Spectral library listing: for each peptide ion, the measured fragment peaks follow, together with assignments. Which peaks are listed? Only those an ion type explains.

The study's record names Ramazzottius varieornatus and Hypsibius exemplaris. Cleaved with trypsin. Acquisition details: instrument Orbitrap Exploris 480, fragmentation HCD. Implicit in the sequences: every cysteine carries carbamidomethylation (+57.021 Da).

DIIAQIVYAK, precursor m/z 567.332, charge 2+
129.102[4] "y1-H2O";
130.086[3] "y1-NH3";
136.076[8] "Imm-Y";
147.113[8] "y1";
157.134[5] "int(IA-CO)";
185.128[6] "int(IA)";
200.103[6] "int(AQ)";
201.124[100] "a2";
213.160[2] "int(IV)";
214.155[2] "int(QI-CO)";
218.150[7] "y2";
229.118[39] "b2";
242.150[3] "int(QI)";
313.187[17] "int(IAQ)";
324.191[1] "b3-H2O";
341.219[1] "int(QIV)";
342.202[10] "b3";
376.225[2] "int(IVY)";
381.214[18] "y3";
412.257[6] "int(AQIV)";
426.270[4] "int(IIAQ)";
447.262[1] "int(IVYA)";
480.281[12] "y4";
593.366[11] "y5";
704.404[6] "y6-NH3";
721.425[17] "y6";
775.438[1] "y7-NH3";
792.462[45] "y7";
905.546[33] "y8"
How sure: 99%

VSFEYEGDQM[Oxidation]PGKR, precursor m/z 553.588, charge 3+
159.113[48] "a2";
175.119[35] "y1";
187.108[33] "b2";
207.113[71] "int(SF-CO)";
235.107[41] "int(SF)";
249.124[50] "int(FE-CO)";
265.118[63] "int(EY-CO)";
277.118[48] "int(FE)";
293.113[29] "int(EY)";
316.166[23] "b3-H2O";
360.234[15] "y3";
364.151[26] "int(SFE)";
452.721[35] "y8++";
457.289[100] "y4";
508.233[10] "y9-H2O++";
517.242[31] "y9++";
540.330[15] "y5-CH4SO";
566.770[22] "y10-CH4SO++";
598.772[73] "y10++";
654.287[12] "y11-H2O++";
663.295[25] "y11++";
668.386[20] "y6-CH4SO";
732.383[21] "y6";
736.826[24] "y12++";
780.353[15] "y13++";
840.431[53] "y8-CH4SO";
847.417[13] "y7";
904.439[66] "y8";
969.479[26] "y9-CH4SO";
1033.479[45] "y9";
1132.534[15] "y10-CH4SO";
1196.544[24] "y10"
How sure: 99%

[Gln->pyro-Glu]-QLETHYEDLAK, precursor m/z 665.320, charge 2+
147.113[70] "y1";
197.128[20] "a2";
200.140[12] "y2-H2O";
218.151[45] "y2";
331.235[15] "y3";
438.217[43] "y7++";
446.264[12] "y4";
488.742[19] "y8++";
575.314[12] "y5";
592.274[31] "b5";
656.320[16] "precursor-H2O++";
738.368[39] "y6";
755.334[19] "b6";
875.434[22] "y7";
884.379[16] "b7";
999.404[100] "b8";
1112.498[50] "b9";
1183.527[17] "b10"
How sure: 99%

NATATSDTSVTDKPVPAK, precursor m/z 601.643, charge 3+
158.093[100] "a2";
169.097[46] "int(PA)";
173.092[24] "int(AT)";
186.088[56] "b2";
218.151[21] "y2";
269.126[29] "b3-H2O";
315.203[92] "y3";
639.420[21] "y6";
723.380[54] "y14++";
754.447[18] "y7";
809.423[29] "y16++";
855.503[50] "y8";
954.570[18] "y9"
How sure: 99%